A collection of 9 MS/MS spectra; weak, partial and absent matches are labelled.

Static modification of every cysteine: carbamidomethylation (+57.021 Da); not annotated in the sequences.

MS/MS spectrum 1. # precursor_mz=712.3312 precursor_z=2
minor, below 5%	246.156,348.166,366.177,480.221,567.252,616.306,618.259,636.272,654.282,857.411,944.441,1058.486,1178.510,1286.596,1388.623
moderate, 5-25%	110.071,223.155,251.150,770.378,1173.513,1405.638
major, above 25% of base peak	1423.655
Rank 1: HLDNSSPGPGSEAR
Match probability: 0.99
Next best: n/a
Peak assignments:
- 246.16: y2
- 616.31: y6
- 770.38: y8
- 857.41: y9
- 944.44: y10
- 1058.49: y11
- 1173.51: y12
- 1286.60: y13
- 251.15: b2
- 366.18: b3
- 480.22: b4
- 567.25: b5
- 654.28: b6
- 1178.51: b12
- 348.17: b3-H2O
- 636.27: b6-H2O
- 223.16: a2
- 1423.66: p
- 110.07: H immonium

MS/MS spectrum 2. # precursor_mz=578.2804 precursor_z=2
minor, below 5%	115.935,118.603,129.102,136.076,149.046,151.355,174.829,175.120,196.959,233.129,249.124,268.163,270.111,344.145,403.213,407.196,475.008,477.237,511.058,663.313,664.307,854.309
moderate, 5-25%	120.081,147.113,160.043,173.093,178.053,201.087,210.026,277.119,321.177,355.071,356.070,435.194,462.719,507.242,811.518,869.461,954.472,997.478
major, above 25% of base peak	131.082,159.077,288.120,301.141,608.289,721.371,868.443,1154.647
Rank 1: SAEFITADSSK
Match probability: 0.99
Next best: n/a
Peak assignments:
- 147.11: y1
- 321.18: y3
- 507.24: y5
- 608.29: y6
- 721.37: y7
- 868.44: y8
- 997.48: y9
- 159.08: b2
- 288.12: b3
- 129.10: y1-H2O
- 270.11: b3-H2O
- 131.08: a2
- 173.09: internal-TA
- 201.09: internal-AE
- 249.12: internal-EF-CO
- 277.12: internal-EF
- 120.08: F immonium

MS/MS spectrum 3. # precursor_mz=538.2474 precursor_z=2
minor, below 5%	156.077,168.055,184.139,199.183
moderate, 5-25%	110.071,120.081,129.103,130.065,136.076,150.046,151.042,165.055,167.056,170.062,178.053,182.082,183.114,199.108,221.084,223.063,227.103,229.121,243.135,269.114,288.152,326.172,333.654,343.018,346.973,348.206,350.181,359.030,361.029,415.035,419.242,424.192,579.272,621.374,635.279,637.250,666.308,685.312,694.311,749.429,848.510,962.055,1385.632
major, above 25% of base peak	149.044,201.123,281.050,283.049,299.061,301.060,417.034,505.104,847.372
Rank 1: DLPIHACSY
Match probability: 0.70
Next best: none of these [0.30]
Peak assignments:
- 182.08: y1
- 269.11: y2
- 637.25: y5
- 847.37: y7
- 424.19: y7^2
- 229.12: b2
- 326.17: b3
- 201.12: a2
- 348.21: internal-PIH
- 419.24: internal-PIHA
- 579.27: internal-PIHAC
- 666.31: internal-PIHACS
- 110.07: H immonium
- 136.08: Y immonium

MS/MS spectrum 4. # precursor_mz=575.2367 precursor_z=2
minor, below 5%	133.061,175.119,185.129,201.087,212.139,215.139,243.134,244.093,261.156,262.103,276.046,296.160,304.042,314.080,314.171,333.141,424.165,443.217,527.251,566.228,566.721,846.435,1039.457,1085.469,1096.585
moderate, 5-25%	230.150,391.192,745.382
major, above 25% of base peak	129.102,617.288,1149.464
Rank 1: unknown

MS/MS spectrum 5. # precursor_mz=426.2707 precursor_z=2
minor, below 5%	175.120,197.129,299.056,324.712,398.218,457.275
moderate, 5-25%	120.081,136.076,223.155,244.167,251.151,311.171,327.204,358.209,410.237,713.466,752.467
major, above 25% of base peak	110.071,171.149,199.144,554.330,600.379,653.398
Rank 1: VVVPVNPK
Match probability: 0.99
Next best: n/a
Peak assignments:
- 244.17: y2
- 358.21: y3
- 457.28: y4
- 554.33: y5
- 653.40: y6
- 327.20: y6^2
- 752.47: y7
- 199.14: b2
- 171.15: a2
- 197.13: internal-VP
- 311.17: internal-PVN

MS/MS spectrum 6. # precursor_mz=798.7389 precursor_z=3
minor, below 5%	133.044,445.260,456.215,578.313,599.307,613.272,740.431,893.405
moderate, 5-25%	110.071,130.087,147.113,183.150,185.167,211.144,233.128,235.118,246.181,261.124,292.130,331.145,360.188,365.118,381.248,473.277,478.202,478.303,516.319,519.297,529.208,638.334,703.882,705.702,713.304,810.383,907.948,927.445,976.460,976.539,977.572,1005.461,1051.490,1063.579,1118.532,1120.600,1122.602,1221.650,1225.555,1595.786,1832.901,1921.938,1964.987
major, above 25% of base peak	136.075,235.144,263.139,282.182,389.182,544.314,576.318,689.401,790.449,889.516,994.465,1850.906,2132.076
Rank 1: VYPLAPVCGDTTGSSVTLGCLVK
Match probability: 0.99
Next best: n/a
Peak assignments:
- 147.11: y1
- 246.18: y2
- 519.30: y4
- 576.32: y5
- 689.40: y6
- 790.45: y7
- 889.52: y8
- 445.26: y8^2
- 976.54: y9
- 1063.58: y10
- 1120.60: y11
- 1221.65: y12
- 1850.91: y18
- 1921.94: y19
- 2132.08: y21
- 263.14: b2
- 360.19: b3
- 473.28: b4
- 544.31: b5
- 740.43: b7
- 130.09: y1-NH3
- 1832.90: y18-H2O
- 235.14: a2
- 516.32: a5
- 183.15: internal-PL-CO
- 211.14: internal-PL
- 233.13: internal-YP-CO
- 261.12: internal-YP
- 282.18: internal-PLA
- 331.15: internal-LGC
- 381.25: internal-LAPV
- 478.30: internal-PLAPV
- 529.21: internal-PVCGD
- 638.33: internal-PLAPVC
- 133.04: C(cam) immonium
- 136.08: Y immonium

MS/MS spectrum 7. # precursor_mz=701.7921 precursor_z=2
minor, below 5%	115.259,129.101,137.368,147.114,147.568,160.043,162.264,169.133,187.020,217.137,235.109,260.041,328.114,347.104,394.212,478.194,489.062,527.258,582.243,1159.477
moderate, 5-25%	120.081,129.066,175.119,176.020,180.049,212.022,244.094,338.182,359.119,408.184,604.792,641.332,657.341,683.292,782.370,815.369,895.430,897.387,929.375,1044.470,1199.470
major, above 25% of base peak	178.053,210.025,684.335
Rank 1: AGDDFDVTEDYR
Match probability: 0.99
Next best: n/a
Peak assignments:
- 175.12: y1
- 338.18: y2
- 582.24: y4
- 683.29: y5
- 782.37: y6
- 897.39: y7
- 1044.47: y8
- 1159.48: y9
- 129.07: b2
- 244.09: b3
- 359.12: b4
- 120.08: F immonium

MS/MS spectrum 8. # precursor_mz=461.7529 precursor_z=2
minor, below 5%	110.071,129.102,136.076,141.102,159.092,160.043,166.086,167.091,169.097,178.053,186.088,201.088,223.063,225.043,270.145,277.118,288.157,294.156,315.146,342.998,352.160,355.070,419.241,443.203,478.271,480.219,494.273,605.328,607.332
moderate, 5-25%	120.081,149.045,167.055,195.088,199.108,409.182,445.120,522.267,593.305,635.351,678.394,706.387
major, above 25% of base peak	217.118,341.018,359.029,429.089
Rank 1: GHVDILAPT
Match probability: 0.99
Next best: n/a
Peak assignments:
- 217.12: y2
- 288.16: y3
- 195.09: b2
- 294.16: b3
- 409.18: b4
- 522.27: b5
- 635.35: b6
- 706.39: b7
- 199.11: y2-H2O
- 270.15: y3-H2O
- 167.09: a2
- 494.27: a5
- 678.39: a7
- 352.16: internal-HVD
- 110.07: H immonium

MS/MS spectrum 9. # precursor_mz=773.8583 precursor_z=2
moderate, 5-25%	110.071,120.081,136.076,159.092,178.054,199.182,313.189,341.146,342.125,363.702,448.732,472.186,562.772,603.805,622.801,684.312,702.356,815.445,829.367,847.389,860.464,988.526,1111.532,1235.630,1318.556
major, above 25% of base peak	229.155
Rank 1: YPDEQLTPENMPL
Match probability: 0.60
Next best: none of these [0.40]
Peak assignments:
- 229.16: y2
- 847.39: b7
- 1318.56: b11
- 829.37: b7-H2O
- 341.15: internal-PEN
- 472.19: internal-PENM
- 136.08: Y immonium

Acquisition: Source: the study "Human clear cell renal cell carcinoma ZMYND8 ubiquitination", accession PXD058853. The sample analysed here came from Homo sapiens. Peptides were produced with trypsin as the protease. Instrument of acquisition: LTQ Orbitrap Elite. Fragment m/z values are singly charged equivalents where a charge could be assigned, and as recorded otherwise.